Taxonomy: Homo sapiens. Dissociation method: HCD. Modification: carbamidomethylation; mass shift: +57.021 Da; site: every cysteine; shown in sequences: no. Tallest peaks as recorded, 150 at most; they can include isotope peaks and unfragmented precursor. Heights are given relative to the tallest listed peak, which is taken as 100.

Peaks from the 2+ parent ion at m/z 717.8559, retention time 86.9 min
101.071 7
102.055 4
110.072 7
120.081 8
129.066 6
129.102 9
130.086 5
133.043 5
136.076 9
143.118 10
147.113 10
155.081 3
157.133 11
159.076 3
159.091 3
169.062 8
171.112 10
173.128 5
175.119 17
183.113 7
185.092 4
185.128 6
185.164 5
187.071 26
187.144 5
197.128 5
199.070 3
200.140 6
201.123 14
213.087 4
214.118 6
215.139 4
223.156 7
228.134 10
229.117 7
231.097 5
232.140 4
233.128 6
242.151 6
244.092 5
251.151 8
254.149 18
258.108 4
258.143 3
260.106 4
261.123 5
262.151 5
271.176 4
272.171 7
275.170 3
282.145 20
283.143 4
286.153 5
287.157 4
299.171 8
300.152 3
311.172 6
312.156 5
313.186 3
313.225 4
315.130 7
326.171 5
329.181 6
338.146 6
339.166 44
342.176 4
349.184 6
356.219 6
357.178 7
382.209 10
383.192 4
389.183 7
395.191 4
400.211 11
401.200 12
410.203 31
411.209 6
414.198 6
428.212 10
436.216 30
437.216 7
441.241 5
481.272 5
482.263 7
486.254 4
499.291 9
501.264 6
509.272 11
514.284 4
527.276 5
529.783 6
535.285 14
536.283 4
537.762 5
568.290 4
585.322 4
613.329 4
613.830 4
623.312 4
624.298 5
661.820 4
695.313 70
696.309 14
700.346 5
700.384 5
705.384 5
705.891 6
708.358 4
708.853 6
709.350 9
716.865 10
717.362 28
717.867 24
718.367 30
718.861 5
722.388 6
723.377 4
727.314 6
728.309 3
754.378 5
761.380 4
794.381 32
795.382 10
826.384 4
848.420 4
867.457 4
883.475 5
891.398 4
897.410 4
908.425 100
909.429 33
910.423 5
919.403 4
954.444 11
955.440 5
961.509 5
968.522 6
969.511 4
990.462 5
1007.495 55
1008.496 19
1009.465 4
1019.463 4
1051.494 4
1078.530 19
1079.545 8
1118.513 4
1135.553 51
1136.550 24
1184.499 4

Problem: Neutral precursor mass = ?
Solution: The expression (m/z − 1.00728) × 2 evaluates to 1433.697 Da.

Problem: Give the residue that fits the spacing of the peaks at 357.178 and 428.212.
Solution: Between the peaks lies a gap of 71.034, matching alanine (A), for which the residue mass is 71.037.

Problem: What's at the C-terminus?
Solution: Arginine (R).

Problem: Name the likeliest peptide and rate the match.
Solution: EGIGAVNVCVSSSR
Probability: 99%

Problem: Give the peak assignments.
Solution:
ion	m/z
y8+	908.425
y6+	695.313
y9+	1007.495
y11+	1135.553
b4-H2O+	339.166
y8+ 13C	909.429
y7+	794.381
b5-H2O+	410.203
y4+	436.216
b2+	187.071
y11+ 13C	1136.550
b3-H2O+	282.145
y10+	1078.530
y9+ 13C	1008.496
y1+	175.119
y5+	535.285
b6-H2O+	509.272
GIG internal	228.134
GI internal	171.112
GI-CO internal	143.118
b5+	428.212
y7+ 13C	795.382
precursor-H2O++ 13C	709.350
GIGA internal	299.171
b2-H2O+	169.062
y7-NH3++	389.183
b4+	357.178
GA-CO internal	101.071
y4+ 13C	437.216
IGA internal	242.151
GA internal	129.066
precursor-H2O++	708.853
y3+	349.184
b8-H2O+	722.388
b5-H2O+ 13C	411.209
VN internal	214.118
a4+	329.181
b7-NH3+	624.298
immonium C(cam)	133.043
y9-NH3+	990.462
y2+	262.151
b7-H2O+	623.312
GAVN internal	342.176
a1+	102.055
VC internal	260.106
y8-NH3+	891.398
a2+	159.076
VNV internal	313.186
b3+	300.152